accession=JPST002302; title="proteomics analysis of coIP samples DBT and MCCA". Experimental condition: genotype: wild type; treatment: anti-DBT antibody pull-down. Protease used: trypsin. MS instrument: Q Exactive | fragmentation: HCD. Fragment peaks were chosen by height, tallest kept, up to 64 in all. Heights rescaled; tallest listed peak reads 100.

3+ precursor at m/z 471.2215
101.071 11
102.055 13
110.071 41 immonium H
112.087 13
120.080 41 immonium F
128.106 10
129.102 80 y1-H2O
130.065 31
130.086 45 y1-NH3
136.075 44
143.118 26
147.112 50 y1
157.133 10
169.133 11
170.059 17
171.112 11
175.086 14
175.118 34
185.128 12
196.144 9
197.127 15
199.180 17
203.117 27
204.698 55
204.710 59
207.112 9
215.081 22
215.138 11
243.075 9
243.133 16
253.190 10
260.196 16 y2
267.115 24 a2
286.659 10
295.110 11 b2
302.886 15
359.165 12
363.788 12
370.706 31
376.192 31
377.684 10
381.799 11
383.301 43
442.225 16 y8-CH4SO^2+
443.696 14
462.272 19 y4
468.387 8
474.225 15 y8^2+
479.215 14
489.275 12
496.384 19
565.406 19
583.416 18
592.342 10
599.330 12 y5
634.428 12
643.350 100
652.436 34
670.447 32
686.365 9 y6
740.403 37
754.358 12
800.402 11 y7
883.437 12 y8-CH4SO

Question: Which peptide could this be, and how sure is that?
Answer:
  M(ox)FGLM(ox)NSHAMLK	99%

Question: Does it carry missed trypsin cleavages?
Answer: No missed cleavages.